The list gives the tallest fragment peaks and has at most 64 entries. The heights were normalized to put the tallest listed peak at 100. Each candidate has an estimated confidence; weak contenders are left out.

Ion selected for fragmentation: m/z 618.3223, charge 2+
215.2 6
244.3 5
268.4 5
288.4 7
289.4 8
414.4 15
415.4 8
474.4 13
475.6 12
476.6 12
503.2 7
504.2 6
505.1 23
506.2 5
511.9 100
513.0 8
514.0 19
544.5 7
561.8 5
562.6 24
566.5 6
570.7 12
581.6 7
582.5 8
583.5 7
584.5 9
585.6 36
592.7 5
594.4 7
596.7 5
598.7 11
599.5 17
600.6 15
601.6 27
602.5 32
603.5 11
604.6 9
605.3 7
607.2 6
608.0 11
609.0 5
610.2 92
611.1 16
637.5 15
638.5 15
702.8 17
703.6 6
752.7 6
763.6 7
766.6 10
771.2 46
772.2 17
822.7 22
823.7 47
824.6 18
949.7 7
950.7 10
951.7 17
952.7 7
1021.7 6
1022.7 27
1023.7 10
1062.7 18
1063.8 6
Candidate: ITAQGQYE(cam)LR 0.90
Modifications: carbamidomethylation on E8 | Formula: C53H86N16O18 | Calculated mass: 1234.6306 Da | Mass error: -0.4 ppm | Matched intensity: 13% | Backbone bonds with an ion: 6 of 9 | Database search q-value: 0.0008 | From protein: Tenascin (TNC, P24821) | Position in protein: 2064-2073 | Species: Homo sapiens | Precursor neutral mass: 1234.630 Da | Order taken from the database: I1-T2, G5-Q6, L9-R10
Peak identities: y6 822.7; b6 599.5; b4 414.4; y4 637.5; y3 474.4; y7 950.7; b6-17 582.5; b6-18 581.6; y2 288.4; b2 215.2; y8 1021.7; b3-18 268.4

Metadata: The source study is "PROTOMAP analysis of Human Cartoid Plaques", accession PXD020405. The sample under study is from Homo sapiens. Sample conditions: material: carotid atherosclerotic plaque tissue; clinical group: carotid atherosclerosis; method: SDS-PAGE in-gel tryptic digest, label-free LC-MS/MS; fraction: gel band 1. For digestion, trypsin was used. Fragmented by CID. The fragment scans are low resolution (about ±0.5 m/z).